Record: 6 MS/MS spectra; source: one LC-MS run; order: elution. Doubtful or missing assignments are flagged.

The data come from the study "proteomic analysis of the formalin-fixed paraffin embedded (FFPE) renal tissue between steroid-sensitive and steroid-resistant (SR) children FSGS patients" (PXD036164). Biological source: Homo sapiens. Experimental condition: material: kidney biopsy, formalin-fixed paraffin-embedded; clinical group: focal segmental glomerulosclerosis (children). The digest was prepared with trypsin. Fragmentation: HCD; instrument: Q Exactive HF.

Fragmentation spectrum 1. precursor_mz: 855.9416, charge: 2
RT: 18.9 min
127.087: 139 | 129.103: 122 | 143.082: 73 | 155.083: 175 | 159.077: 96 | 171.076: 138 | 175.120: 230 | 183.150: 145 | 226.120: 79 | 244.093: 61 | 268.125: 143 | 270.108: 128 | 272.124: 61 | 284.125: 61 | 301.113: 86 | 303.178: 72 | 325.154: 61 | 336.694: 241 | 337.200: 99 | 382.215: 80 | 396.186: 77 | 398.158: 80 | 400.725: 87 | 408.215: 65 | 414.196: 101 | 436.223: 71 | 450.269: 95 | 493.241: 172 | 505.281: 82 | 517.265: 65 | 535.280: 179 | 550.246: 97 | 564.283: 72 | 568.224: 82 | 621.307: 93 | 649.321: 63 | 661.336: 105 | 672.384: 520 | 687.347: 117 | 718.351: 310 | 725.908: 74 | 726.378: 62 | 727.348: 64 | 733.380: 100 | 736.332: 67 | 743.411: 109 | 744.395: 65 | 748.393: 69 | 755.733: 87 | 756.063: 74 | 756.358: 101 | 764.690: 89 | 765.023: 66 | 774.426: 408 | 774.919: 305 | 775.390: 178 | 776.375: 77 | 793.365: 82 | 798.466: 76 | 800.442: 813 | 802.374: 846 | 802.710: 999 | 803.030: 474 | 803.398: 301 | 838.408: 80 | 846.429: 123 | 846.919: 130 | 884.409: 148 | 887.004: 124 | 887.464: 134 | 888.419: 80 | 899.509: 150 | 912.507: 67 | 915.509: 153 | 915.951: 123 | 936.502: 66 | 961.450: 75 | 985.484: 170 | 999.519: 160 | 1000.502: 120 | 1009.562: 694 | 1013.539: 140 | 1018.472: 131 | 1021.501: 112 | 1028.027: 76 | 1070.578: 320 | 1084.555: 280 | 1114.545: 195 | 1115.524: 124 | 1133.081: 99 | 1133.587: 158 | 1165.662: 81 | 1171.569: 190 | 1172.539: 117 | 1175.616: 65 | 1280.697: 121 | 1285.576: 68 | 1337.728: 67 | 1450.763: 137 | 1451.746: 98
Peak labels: y1 at 175.120 | y6 at 798.466 | y8 at 912.507 | y9 at 1009.562 | y9^2 at 505.281 | y10 at 1165.662 | y11 at 1280.697 | y13^2 at 748.393 | b2 at 159.077 | prec-18^2 at 846.919
Top candidate: ASGTNDK(+27.99)PGGPHYILR
Estimated probability: 35%
Could also be: none of these, 65%

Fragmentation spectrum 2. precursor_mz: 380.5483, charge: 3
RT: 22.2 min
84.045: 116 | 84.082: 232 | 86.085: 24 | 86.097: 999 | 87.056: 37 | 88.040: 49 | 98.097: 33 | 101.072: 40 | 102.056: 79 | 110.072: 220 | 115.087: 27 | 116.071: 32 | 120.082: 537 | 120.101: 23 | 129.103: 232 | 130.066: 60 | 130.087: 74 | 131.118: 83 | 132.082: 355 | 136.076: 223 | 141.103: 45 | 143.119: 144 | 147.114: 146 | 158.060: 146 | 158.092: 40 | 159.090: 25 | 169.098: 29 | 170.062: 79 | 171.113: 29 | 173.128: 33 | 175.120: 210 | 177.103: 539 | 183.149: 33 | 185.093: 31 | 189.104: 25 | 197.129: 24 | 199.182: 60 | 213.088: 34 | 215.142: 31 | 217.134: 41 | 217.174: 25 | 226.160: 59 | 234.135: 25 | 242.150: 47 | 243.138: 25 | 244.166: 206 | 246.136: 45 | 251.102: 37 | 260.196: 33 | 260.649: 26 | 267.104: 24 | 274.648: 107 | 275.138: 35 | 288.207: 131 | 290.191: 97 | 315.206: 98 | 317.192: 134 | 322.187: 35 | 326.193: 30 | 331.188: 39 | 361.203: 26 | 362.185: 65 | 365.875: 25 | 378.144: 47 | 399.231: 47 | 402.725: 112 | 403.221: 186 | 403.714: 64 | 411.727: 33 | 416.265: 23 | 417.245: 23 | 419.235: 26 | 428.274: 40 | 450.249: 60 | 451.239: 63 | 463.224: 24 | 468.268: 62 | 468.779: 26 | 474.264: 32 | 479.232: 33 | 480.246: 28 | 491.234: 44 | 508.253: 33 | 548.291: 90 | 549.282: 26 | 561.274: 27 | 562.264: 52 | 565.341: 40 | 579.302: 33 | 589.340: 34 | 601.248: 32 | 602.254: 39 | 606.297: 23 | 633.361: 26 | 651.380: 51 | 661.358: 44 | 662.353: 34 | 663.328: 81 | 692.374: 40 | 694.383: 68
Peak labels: y1 at 147.114 | y2 at 244.166 | y3 at 315.206 | y5 at 565.341 | y6 at 694.383 | y7^2 at 411.727 | y8^2 at 468.268 | y1-18 at 129.103 | y1-17 at 130.087 | y7-18^2 at 402.725 | y7-17^2 at 403.221 | a1 at 177.103 | a2 at 290.191 | int(AP-28) at 141.103 | int(AP) at 169.098 | int(LQ) at 242.150 | int(HLA) at 322.187 | int(LQEH) at 508.253 | immonium E-18 at 84.045 | immonium K-17 at 84.082 | immonium L/I at 86.097 | immonium Q at 101.072 | immonium E at 102.056 | immonium H at 110.072 | immonium F at 120.082
Top candidate: (+57.02)-FLQEHLAPK
Estimated probability: 90%
Mods: carbamidomethylation on the N-terminus | Molecular formula: C53H82N14O14 | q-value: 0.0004 | Protein match: Isovaleryl-CoA dehydrogenase, mitochondrial (IVD, P26440) | Protein positions: 59-67

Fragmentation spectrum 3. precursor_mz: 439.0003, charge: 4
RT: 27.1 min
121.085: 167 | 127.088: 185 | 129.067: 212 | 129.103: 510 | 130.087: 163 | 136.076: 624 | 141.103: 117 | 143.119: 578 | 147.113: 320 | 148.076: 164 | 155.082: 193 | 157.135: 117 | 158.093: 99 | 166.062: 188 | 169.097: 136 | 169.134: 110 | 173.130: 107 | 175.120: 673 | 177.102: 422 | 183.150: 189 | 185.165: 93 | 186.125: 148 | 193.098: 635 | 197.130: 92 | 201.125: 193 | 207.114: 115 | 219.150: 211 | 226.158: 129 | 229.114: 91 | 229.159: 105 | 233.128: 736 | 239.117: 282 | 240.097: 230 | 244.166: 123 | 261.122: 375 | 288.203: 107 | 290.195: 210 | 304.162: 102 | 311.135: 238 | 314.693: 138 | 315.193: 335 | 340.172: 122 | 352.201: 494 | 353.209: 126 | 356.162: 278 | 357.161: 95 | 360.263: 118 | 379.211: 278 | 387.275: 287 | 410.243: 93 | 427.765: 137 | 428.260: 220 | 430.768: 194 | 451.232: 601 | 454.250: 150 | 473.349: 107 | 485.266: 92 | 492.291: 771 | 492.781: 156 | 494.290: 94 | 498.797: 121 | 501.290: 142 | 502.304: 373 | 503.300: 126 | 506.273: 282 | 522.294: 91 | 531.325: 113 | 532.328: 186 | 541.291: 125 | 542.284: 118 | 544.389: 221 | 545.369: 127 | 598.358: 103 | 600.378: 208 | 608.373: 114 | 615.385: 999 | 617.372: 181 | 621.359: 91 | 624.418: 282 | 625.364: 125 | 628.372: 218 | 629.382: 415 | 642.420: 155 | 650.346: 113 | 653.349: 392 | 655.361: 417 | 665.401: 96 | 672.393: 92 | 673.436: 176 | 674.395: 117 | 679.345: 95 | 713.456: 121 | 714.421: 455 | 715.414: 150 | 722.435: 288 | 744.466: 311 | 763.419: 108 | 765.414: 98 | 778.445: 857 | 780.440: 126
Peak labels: y1 at 147.113 | y3 at 360.263 | y4 at 473.349 | y5 at 544.389 | y6 at 673.436 | y7 at 744.466 | y9^2 at 501.290 | b2 at 239.117 | b3 at 352.201 | b5 at 506.273 | b6 at 653.349 | y1-18 at 129.103 | y1-17 at 130.087 | y2-17 at 201.125 | y8-18^2 at 427.765 | y8-17^2 at 428.260 | y9-18^2 at 492.291 | y9-17^2 at 492.781
Top candidate: THLPGFVEQAEALK(+14.02)AK
Estimated probability: 40%
Could also be: none of these, 60%

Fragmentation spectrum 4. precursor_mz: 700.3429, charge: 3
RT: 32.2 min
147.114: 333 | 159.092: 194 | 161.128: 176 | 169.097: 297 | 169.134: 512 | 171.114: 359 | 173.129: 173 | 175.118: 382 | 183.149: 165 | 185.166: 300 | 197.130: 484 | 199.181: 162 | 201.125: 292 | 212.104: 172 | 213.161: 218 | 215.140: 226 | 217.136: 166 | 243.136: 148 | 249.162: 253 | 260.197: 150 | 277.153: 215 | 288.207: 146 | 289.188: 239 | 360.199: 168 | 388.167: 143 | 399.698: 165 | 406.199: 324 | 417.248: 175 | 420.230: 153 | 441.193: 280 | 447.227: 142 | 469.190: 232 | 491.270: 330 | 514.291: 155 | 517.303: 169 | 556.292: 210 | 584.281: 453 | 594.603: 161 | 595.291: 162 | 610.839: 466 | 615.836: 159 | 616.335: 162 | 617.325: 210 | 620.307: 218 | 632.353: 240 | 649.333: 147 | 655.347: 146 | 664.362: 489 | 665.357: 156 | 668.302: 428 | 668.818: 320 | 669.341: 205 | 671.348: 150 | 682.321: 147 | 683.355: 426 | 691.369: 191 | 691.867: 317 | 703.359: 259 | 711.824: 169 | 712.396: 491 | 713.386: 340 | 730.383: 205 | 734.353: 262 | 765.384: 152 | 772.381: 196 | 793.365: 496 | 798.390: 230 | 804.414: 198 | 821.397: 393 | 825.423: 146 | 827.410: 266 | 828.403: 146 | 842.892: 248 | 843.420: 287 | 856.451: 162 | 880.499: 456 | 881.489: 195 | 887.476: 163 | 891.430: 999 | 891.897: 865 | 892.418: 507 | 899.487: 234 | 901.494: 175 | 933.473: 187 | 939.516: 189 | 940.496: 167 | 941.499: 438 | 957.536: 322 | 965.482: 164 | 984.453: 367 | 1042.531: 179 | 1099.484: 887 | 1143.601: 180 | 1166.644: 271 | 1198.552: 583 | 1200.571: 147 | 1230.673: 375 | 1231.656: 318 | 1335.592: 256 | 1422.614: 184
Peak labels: nothing assigned
Top candidate: unknown

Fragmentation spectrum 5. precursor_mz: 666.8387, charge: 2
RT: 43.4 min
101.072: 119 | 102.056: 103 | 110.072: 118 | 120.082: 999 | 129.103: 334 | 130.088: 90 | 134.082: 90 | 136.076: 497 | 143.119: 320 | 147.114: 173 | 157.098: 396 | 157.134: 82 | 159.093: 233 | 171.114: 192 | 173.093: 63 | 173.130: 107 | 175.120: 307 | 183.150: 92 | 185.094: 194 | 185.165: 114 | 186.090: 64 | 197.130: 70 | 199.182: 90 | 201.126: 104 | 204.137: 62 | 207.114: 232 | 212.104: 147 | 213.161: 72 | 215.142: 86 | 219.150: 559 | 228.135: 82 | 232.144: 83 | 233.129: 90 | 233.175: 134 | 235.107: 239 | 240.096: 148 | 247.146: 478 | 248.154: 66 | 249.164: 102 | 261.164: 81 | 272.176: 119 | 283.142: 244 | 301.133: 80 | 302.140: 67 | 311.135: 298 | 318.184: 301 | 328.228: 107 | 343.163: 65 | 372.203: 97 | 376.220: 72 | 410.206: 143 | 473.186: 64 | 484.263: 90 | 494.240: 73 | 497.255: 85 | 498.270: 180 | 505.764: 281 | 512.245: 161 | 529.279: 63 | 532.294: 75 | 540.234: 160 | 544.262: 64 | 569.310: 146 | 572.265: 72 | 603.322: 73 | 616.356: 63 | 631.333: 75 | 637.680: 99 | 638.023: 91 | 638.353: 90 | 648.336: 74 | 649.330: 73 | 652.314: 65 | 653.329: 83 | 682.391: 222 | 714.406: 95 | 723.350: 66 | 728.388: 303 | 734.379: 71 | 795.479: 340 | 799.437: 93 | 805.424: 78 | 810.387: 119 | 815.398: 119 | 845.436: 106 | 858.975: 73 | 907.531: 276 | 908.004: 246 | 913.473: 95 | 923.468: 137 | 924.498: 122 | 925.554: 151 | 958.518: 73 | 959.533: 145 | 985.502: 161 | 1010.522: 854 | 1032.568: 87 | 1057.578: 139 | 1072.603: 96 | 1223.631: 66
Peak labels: y1 at 175.120 | y2 at 232.144 | y4 at 494.240 | y6 at 652.314 | y7 at 723.350 | y8 at 810.387 | y9 at 923.468 | b2 at 240.096 | b3 at 311.135 | b4 at 410.206 | b8-18 at 734.379 | a2 at 212.104 | a3 at 283.142 | immonium F at 120.082
Top candidate: (+27.99)-NPAVLSAASFDGR
Estimated probability: 65%
Could also be: none of these, 35%

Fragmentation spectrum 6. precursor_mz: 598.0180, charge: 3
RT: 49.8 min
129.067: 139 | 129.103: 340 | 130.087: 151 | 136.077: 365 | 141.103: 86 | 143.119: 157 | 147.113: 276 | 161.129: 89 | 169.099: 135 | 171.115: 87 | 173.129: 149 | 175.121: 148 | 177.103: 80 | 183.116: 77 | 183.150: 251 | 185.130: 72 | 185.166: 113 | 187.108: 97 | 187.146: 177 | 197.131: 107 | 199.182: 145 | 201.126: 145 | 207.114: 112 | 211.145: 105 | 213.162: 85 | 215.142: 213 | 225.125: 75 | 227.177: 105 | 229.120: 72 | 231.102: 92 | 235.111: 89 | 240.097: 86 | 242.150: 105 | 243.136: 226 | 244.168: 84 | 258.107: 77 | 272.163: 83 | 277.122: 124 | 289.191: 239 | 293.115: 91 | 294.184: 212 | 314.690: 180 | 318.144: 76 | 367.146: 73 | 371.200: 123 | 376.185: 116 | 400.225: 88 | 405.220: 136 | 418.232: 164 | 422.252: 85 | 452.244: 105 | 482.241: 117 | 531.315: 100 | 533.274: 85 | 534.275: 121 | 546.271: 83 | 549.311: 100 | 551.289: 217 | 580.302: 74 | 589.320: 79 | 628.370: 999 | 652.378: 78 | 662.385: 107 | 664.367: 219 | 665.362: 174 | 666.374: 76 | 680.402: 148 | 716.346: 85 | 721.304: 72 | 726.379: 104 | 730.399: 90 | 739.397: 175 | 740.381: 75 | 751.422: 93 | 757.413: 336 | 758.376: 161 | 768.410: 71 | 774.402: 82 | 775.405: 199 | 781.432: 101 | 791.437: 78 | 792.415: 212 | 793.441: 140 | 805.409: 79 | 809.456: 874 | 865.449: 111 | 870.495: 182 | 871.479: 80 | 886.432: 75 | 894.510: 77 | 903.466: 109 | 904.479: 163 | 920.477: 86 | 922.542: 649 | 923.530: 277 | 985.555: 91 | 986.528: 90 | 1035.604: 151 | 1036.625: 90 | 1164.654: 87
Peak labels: y1 at 161.129 | y2 at 289.191 | y3 at 418.232 | y4 at 531.315 | y5 at 628.370 | y5^2 at 314.690 | y6 at 757.413 | y7 at 870.495 | b2 at 243.136 | b6 at 680.402 | b7 at 809.456 | b8 at 922.542 | b10 at 1164.654 | y1-18 at 143.119 | y2-17 at 272.163 | y3-18 at 400.225 | y6-18 at 739.397 | y6-17 at 740.381 | b2-18 at 225.125 | b5-18 at 549.311 | b7-18 at 791.437 | a2 at 215.142
Top candidate: EIRPALELLEPIEQK(+14.02)
Estimated probability: 15%
Could also be: EIRPALELLEPIE(+14.02)QK, 10%; none of these, 75%
The fragments leave the site open.